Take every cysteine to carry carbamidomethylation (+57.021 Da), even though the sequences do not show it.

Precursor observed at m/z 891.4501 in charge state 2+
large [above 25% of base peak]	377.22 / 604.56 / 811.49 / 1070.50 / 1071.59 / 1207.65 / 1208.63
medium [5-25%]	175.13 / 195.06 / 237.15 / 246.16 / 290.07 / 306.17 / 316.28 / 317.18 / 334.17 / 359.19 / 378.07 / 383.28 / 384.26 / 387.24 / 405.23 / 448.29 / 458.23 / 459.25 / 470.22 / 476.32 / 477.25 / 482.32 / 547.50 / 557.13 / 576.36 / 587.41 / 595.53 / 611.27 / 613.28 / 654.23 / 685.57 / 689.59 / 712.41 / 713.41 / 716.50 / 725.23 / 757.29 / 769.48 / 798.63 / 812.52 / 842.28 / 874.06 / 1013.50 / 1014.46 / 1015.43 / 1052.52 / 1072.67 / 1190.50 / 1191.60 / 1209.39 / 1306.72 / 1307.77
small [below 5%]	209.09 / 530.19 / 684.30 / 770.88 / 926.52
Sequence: VSFAAVHGSDVTEVHAR
Estimated probability: 99%
Mods: none
Elemental formula: C77H120N24O25
Precursor error: +0.0 ppm
Cleavages seen: 14 of 16
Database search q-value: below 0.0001
Protein: Linear gramicidin synthetase subunit D (mps2, Q3L891)
Protein positions: 2108-2124
Peak labels:
ion	m/z
y1+	175.13
y2+	246.16
a3+	306.17
b3-H2O+	316.28
b3+	334.17
a4+	377.22
y3+	383.28
b4-H2O+	387.24
b4+	405.23
a5+	448.29
b5-H2O+	458.23
b5+	476.32
b5+ 13C	477.25
y4+	482.32
a6+	547.50
y11++	604.56
y5+	611.27
y13++	689.59
y6+ or b7+	712.41
y14++	725.23
b8+	769.48
y15++	798.63
y7+	811.49
y7+ 13C	812.52
y8+	926.52
y9+	1013.50
y9+ 13C	1014.46
y10+	1070.50
y10+ 13C	1071.59
y11-NH3+	1190.50
y11+	1207.65
y11+ 13C	1208.63
y12+	1306.72

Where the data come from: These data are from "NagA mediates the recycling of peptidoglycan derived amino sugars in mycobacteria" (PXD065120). The sample was prepared from Mycolicibacterium smegmatis. Sample conditions: material: whole cells; medium: Middlebrook 7H9; time: mid-exponential phase (OD600 0.8); genotype: wild type. Proteolysis was carried out with trypsin. Mass spectrometer used: Orbitrap Fusion. MS2 resolution: low (0.5 m/z tolerance).